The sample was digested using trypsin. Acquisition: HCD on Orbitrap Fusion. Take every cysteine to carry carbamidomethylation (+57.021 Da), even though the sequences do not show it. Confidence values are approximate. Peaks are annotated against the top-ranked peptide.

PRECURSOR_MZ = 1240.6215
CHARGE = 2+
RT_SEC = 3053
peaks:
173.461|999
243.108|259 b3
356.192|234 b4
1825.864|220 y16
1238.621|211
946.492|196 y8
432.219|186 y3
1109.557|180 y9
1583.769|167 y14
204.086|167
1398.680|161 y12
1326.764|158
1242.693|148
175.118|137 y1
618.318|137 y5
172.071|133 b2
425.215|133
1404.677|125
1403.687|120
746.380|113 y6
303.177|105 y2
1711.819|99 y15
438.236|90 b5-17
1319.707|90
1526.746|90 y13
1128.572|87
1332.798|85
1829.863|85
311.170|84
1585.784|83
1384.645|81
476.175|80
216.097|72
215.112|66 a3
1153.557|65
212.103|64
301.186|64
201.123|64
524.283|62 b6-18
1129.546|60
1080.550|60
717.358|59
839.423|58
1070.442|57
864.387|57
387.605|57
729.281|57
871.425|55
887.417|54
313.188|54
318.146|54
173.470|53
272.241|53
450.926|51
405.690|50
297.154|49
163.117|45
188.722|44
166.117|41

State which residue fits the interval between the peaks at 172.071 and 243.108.
The separation is 71.037, consistent with alanine (A) at residue mass 71.037.

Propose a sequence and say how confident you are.
NGALVSINQGQSTTYSLQSVEQR - 0.99

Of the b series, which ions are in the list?
b2, b3 and b4.

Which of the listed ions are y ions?
y1, y2, y3, y5, y6, y8, y9, y12, y13, y14, y15 and y16.